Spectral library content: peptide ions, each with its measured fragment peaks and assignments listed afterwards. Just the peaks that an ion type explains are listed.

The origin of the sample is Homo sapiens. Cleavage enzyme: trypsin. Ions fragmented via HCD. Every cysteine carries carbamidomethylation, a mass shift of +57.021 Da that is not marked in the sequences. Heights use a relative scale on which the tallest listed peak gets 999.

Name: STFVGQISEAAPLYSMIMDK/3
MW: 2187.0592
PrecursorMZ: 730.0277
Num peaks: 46
102.056 159 imm. E
104.054 61 imm. M
120.081 681 imm. F
129.103 163 y(1)-H2O
130.087 83 y(1)-NH3
136.076 229 imm. Y
143.082 84 internal AA
147.113 175 y(1)
161.092 104 a(2)
171.077 64 b(2)-H2O
173.129 101 internal IS-CO
183.150 398 internal PL-CO
186.088 145 internal GQ
189.087 180 b(2)
199.072 96 internal SE-H2O
201.087 75 internal EA
201.124 145 internal IS
211.144 281 internal PL
217.082 128 internal SE
262.140 144 y(2)
285.156 79 internal VGQ
288.119 135 internal SEA
318.145 352 b(3)-H2O
336.156 196 b(3)
374.208 93 internal PLY
393.180 210 y(3)
435.225 146 b(4)
461.238 82 internal PLYS
506.265 168 y(4)
549.273 449 y(9)++
592.280 110 internal PLYSM
602.294 70 b(6)-H2O
620.305 110 b(6)
637.306 123 y(5)
705.364 135 internal PLYSMI
724.338 347 y(6)
733.389 129 b(7)
887.404 604 y(7)
931.457 91 b(9)-H2O
949.467 75 b(9)
1000.485 222 y(8)
1020.501 95 b(10)
1097.538 999 y(9)
1168.578 105 y(10)
1239.616 73 y(11)
1455.692 75 y(13)
Probability: 99%

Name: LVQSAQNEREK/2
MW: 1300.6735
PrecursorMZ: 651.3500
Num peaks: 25
101.071 270 imm. Q
129.102 162 y(1)-H2O
147.113 188 y(1)
185.165 791 a(2)
198.088 79 internal QS-H2O
213.160 220 b(2)
216.098 61 internal QS
228.134 99 internal VQ
287.135 61 internal QSA
341.218 145 b(3)
432.257 101 y(3)
481.237 56 y(8)++
536.263 452 y(9)-H2O++
536.757 635 y(9)-NH3++
545.268 352 y(9)++
594.802 215 y(10)++
675.345 214 y(5)
786.376 81 y(6)-NH3
803.401 374 y(6)
874.438 442 y(7)
961.469 999 y(8)
1071.519 87 y(9)-H2O
1072.503 268 y(9)-NH3
1089.528 847 y(9)
1188.589 63 y(10)
Probability: 90%

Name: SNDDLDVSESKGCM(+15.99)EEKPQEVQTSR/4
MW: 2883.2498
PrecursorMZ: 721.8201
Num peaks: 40
133.043 142 imm. C(cam)
174.087 70 a(2)
175.119 166 y(1)
185.055 105 b(2)-NH3
187.107 152 internal VS
201.122 90 internal DL-CO
202.082 356 b(2)
215.101 92 internal DV
216.133 78 internal SK
217.081 68 internal SE
229.117 86 internal DL
230.076 68 internal ND
231.060 77 internal DD
300.081 163 b(3)-NH3
317.108 111 b(3)
344.144 137 internal DDL
415.108 170 b(4)-NH3
432.135 184 b(4)
459.172 149 internal DDLD
472.741 264 y(8)++
491.257 66 y(4)
536.791 104 y(9)++
590.324 89 y(5)
637.294 195 y(16)+++
704.292 74 b(13)++
709.319 257 y(18)+++
719.361 95 y(6)
742.341 184 y(19)+++
780.684 153 y(20)+++
815.879 89 y(14)-CH4SO++
816.374 103 y(14)-CH4SO++ M+1
818.382 78 y(21)+++
847.426 89 y(7)
847.875 254 y(14)++
856.722 131 y(22)+++
944.476 999 y(8)
955.437 143 y(16)++
1031.477 118 y(18)-CH4SO++
1063.475 173 y(18)++
1072.578 76 y(9)
Probability: 99%